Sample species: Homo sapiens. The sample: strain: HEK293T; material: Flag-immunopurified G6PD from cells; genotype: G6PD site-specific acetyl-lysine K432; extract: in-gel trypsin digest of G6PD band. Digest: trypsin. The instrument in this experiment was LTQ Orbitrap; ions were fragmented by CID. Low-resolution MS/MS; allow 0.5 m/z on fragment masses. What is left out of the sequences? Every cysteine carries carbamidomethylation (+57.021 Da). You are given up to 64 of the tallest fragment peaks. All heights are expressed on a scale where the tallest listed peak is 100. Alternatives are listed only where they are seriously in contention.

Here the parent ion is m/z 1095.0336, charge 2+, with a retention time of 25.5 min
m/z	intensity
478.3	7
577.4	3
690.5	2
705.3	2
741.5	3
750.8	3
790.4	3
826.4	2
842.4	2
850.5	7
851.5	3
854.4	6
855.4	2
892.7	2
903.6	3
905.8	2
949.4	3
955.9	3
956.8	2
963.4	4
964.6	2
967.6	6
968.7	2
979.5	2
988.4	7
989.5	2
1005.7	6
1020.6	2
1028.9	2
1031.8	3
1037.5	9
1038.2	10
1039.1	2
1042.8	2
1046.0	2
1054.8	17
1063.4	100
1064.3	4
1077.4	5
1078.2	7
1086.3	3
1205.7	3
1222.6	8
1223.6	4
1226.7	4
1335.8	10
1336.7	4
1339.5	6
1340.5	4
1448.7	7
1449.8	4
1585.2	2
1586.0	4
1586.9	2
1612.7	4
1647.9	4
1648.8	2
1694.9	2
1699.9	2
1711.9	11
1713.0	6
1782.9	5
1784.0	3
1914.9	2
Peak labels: y4 = 478.3; y5 +V = 577.4; y6 +L = 690.5; y7 +C = 850.5; y8 +L = 963.4; y10 +QM = 1222.6; y11 +L = 1335.8; y12 +L = 1448.7; y13 +H = 1586.0; y17++ = 1037.5; b7 = 854.4; b8 +L = 967.6; b10 +QM = 1226.7; b13 +LCL = 1612.7; b14 +V = 1711.9; b15 +A = 1782.9; y10-NH3 = 1205.7; b14-NH3 = 1694.9; a7 = 826.4; parent-H2O++ = 1086.3; y7 isotope = 851.5; b7 isotope = 855.4; b8 isotope = 968.7; y10 isotope = 1223.6; y11 isotope = 1336.7; y12 isotope = 1449.8; y13 isotope = 1586.9; b14 isotope = 1713.0; b15 isotope = 1784.0
Ranked matches: {"DVM(ox)QNHLLQMLCLVAMEK": 0.98}
Modifications: oxidation on M3
Chemical formula: C92H157N25O28S4
Monoisotopic mass: 2188.0513 Da
Error: +0.6 ppm
Intensity explained: 38%
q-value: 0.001
Source protein: Glucose-6-phosphate 1-dehydrogenase (G6PD, P11413)
Residues: 258-275
Species: Homo sapiens
Observed mass: 2188.053 Da
Residues the ladder does not order: V2-N5, Q9-M10, M16-K18